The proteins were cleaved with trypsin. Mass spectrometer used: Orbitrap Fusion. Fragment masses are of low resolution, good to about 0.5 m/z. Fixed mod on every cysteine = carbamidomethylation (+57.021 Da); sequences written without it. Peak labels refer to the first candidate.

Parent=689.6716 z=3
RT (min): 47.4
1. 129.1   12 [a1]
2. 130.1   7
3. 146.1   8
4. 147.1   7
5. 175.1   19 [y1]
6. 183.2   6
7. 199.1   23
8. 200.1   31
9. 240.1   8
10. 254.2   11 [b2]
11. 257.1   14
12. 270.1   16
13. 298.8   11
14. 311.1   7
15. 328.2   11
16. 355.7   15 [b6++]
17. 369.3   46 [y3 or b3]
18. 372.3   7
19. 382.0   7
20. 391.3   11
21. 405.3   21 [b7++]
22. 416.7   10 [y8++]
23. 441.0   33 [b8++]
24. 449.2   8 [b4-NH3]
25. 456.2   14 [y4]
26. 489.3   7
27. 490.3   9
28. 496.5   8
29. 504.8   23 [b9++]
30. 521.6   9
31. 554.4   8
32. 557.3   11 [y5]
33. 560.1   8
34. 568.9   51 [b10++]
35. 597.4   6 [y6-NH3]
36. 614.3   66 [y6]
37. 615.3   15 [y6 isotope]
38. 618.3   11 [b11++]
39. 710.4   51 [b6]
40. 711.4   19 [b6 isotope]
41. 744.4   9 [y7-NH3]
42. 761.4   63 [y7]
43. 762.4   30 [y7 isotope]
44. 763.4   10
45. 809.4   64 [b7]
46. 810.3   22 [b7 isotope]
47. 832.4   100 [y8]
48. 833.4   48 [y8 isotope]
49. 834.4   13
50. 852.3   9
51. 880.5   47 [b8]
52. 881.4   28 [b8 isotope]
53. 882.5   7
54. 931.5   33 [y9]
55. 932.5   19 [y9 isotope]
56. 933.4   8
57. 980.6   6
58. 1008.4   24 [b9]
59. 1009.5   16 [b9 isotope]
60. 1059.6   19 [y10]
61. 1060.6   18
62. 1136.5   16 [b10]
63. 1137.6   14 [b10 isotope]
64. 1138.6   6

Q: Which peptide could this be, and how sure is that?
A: RPDPEDVAQQVAFGTSGHR
Chance of being right: 99%

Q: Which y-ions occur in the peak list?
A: y1, y4, y5, y6, y7, y8, y9 and y10.